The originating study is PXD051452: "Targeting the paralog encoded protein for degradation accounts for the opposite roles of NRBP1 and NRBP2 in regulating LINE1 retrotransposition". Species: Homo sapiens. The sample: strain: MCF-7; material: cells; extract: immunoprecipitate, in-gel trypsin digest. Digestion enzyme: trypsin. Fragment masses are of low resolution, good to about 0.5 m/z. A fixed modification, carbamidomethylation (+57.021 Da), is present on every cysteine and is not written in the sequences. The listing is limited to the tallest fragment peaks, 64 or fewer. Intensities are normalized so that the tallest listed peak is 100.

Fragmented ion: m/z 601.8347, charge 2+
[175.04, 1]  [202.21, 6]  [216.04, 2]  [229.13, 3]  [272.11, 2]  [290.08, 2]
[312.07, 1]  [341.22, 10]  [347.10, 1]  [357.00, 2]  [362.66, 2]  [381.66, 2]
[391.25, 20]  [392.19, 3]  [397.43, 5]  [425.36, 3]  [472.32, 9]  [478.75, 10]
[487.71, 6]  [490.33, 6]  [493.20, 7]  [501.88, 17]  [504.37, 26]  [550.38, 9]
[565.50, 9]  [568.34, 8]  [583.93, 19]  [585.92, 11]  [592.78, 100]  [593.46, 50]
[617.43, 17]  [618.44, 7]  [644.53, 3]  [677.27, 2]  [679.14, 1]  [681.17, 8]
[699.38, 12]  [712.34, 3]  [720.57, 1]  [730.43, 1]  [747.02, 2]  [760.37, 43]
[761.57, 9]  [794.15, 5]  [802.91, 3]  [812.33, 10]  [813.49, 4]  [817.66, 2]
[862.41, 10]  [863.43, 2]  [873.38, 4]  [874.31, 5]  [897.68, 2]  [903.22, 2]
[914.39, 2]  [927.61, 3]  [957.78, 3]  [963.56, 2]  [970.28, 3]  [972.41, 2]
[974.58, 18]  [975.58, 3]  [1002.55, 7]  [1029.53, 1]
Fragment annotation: b2 (229.13) | y2 (290.08) | y3 (391.25) | y3 13C (392.19) | b4-18 (425.36) | y8-18(2+) (478.75) | y8(2+) (487.71) | y4 (504.37) | b5-18 (568.34) | prec-18(2+) (592.78) | y5 (617.43) | y5 13C (618.44) | b6 (699.38) | y6 (760.37) | y6 13C (761.57) | b7 (812.33) | b7 13C (813.49) | y7 (873.38) | y8 (974.58) | y8 13C (975.58)
Assignment: IDTIE[Methyl]IITDR (fairly confident, 90%)
Modifications: methylation on E5; Chemical formula: C52H91N13O19; Theoretical neutral mass: 1201.6554 Da; Precursor mass error: -0.5 ppm; Share of listed intensity explained: 56%; Backbone bonds with an ion: 7 of 9; Protein's organism: Homo sapiens; Order taken from the database: I1-D2, D9-R10